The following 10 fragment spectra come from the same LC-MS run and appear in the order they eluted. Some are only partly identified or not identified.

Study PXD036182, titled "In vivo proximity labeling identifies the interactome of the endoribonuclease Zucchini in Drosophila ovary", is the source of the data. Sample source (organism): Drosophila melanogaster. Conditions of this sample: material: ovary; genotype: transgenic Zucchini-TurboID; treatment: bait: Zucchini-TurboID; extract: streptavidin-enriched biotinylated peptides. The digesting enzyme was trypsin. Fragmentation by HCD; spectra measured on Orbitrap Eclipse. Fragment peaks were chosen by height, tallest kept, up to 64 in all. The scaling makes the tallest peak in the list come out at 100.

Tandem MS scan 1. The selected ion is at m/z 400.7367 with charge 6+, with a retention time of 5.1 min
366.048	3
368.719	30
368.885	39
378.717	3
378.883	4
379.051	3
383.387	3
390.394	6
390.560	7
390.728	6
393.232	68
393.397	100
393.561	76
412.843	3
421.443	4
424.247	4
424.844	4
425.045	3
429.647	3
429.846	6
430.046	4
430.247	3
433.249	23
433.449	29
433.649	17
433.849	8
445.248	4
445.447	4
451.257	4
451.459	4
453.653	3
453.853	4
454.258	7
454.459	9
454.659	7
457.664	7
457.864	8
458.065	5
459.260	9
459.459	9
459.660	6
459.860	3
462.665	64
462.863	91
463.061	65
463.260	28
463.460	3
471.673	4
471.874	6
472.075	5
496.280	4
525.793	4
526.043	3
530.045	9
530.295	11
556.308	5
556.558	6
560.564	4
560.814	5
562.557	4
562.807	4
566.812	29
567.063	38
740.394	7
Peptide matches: none found
Observed mass: 2398.377 Da

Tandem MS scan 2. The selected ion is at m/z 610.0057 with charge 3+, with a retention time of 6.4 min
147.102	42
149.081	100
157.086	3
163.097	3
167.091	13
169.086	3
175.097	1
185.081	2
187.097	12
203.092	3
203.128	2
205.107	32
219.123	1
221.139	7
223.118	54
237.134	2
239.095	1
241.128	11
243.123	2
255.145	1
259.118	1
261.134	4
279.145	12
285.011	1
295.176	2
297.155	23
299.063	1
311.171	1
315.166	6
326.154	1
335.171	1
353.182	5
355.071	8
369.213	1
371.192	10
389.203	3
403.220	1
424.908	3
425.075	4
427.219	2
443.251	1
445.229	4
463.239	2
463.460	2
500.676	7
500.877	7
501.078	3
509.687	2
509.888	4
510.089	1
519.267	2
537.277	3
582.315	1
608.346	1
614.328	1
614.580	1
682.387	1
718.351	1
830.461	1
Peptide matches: none found
Observed mass: 1826.995 Da

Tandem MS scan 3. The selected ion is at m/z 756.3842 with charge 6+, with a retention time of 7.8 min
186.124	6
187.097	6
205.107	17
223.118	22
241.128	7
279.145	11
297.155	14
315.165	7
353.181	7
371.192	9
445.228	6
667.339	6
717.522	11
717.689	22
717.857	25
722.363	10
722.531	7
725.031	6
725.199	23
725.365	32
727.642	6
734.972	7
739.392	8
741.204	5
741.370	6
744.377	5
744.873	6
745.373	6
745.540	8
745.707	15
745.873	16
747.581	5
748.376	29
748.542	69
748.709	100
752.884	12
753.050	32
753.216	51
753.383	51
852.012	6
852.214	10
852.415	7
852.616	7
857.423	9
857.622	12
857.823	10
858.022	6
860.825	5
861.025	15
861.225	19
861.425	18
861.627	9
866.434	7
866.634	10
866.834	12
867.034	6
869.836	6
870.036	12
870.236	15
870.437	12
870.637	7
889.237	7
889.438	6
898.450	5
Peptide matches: not identified
Observed mass: 4532.262 Da

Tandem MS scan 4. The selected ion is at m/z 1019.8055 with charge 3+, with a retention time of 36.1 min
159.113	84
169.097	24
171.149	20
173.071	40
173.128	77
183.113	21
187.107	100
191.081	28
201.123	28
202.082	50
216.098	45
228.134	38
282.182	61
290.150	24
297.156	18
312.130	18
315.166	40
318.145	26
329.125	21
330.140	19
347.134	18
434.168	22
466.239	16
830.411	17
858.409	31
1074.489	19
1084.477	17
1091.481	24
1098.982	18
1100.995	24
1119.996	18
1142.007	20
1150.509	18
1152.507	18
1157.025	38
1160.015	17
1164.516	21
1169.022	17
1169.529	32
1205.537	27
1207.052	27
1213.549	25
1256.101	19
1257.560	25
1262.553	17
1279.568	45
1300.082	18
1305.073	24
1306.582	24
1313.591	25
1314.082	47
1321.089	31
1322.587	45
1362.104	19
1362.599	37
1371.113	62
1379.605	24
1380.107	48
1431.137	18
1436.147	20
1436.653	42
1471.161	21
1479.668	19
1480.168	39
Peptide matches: none found
Observed mass: 3056.395 Da

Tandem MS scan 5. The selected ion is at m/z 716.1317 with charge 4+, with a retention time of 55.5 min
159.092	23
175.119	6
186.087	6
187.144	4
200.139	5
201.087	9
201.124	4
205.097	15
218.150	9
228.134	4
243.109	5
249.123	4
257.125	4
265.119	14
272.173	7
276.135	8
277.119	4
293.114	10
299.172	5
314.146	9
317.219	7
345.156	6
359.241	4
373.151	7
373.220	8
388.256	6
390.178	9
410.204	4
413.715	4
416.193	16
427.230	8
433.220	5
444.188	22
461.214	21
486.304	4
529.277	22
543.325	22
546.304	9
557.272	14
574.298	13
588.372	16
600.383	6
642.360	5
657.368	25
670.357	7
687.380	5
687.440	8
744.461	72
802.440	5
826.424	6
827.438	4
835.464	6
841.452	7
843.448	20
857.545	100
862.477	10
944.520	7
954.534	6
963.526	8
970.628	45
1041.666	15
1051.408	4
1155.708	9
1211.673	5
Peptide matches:
- LNQAKGASAISVAKSLGFSGMWNGLTPR, probable
Modifications: none
Theoretical neutral mass: 2860.5018 Da
Precursor mass error: -1.4 ppm
Intensity explained: 23%
Organism: Drosophila melanogaster
Observed mass: 2860.498 Da
Matched peaks:
* 175.12 = y1
* 272.17 = y2
* 373.22 = y3
* 486.30 = y4
* 543.33 = y5
* 657.37 = y6
* 843.45 = y7
* 228.13 = b2
* 427.23 = b4
* 841.45 = b9
* 954.53 = b10
* 1211.67 = b13
* 944.52 = b20^2
* 826.42 = y7-NH3
* 413.72 = y7-NH3^2
* 410.20 = b4-NH3
* 200.14 = a2
* 314.15 = int(NQA)
* 159.09 = immonium W
Another precursor seems to contribute: FGANAILGVSLAVAK, 2+, precursor 715.92. Ions: b2 205.10, y2 218.15, b3 276.14, y3 317.22, y4 388.26, b4 390.18, b5 461.21, b6 574.30, y6 588.37, b7 687.38, y7 687.44, y8 744.46, y9 857.55, y10 970.63, y11 1041.67, y12 1155.71

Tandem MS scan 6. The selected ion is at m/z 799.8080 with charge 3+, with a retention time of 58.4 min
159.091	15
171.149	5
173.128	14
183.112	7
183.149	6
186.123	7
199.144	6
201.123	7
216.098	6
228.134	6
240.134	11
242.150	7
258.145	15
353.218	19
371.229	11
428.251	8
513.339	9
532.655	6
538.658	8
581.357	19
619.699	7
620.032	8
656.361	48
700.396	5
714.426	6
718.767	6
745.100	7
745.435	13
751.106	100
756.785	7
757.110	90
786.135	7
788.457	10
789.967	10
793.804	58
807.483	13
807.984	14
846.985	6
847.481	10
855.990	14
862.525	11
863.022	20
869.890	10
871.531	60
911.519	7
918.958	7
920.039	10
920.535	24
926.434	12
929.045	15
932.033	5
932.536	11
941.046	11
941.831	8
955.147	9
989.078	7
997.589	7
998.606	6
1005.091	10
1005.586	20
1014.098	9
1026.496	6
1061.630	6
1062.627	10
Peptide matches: none found
Observed mass: 2396.402 Da

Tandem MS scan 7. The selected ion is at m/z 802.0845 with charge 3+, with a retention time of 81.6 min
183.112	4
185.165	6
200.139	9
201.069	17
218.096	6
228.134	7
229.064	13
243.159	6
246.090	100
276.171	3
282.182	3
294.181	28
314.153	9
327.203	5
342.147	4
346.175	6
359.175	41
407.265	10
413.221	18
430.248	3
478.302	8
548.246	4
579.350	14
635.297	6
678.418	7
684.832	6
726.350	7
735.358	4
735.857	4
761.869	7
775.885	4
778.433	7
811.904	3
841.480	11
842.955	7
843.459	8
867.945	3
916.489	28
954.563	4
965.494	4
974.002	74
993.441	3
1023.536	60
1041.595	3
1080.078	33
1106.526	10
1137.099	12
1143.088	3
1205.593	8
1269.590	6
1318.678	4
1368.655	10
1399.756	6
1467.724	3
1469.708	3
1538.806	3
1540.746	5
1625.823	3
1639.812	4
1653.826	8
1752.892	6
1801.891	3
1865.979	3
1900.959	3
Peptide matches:
- MNLVDFERPNFSLYVTALFK, secure
Modifications: none
Theoretical neutral mass: 2403.2297 Da
Precursor mass error: +0.8 ppm
Intensity explained: 72%
Organism: Drosophila melanogaster
Observed mass: 2403.232 Da
Matched peaks:
* 294.18 = y2
* 407.27 = y3
* 478.30 = y4
* 579.35 = y5
* 678.42 = y6
* 841.48 = y7
* 954.56 = y8
* 1041.60 = y9
* 1399.76 = y12
* 778.43 = y13^2
* 842.96 = y14^2
* 916.49 = y15^2
* 974.00 = y16^2
* 1023.54 = y17^2
* 1080.08 = y18^2
* 1137.10 = y19^2
* 246.09 = b2
* 359.18 = b3
* 276.17 = y2-H2O
* 965.49 = y16-NH3^2
* 229.06 = b2-NH3
* 342.15 = b3-NH3
* 218.10 = a2
* 200.14 = int(NL-CO)
* 228.13 = int(NL)
* 327.20 = int(NLV)
* 548.25 = int(DFER)
* 843.46 = y14^2 isotope

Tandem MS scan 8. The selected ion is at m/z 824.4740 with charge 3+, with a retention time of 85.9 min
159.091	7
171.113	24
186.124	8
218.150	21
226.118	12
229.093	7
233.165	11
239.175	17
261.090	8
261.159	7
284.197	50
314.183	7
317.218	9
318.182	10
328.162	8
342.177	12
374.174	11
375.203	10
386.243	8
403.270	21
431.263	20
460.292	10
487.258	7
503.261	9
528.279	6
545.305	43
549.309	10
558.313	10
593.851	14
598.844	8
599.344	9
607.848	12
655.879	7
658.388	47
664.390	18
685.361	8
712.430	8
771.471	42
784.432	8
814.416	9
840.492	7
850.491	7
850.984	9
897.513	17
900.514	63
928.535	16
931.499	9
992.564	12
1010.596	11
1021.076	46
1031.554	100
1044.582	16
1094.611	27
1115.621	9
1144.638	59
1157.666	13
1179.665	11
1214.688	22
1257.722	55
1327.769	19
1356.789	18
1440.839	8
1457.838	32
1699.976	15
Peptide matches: unidentified
Observed mass: 2470.400 Da

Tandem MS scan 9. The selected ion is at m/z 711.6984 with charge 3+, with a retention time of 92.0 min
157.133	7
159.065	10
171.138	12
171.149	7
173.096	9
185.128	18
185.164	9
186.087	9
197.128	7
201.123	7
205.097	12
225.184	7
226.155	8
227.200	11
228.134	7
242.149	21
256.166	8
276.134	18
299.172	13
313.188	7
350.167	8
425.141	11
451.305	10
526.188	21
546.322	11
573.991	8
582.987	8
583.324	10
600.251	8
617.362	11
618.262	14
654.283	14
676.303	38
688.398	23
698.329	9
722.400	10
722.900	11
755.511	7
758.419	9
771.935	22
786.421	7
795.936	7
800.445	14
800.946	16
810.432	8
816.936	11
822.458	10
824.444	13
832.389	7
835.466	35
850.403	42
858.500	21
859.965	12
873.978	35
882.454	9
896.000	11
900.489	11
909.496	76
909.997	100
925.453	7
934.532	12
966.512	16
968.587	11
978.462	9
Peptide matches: no confident match
Observed mass: 2132.073 Da

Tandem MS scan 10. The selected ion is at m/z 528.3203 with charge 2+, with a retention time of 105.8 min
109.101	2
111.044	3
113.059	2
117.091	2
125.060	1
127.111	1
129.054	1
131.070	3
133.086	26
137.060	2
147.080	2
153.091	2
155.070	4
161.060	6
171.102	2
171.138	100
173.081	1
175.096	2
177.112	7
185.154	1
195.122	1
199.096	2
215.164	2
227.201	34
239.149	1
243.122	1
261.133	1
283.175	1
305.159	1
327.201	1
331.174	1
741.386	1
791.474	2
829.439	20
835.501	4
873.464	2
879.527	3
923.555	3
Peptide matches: unidentified
Observed mass: 1054.626 Da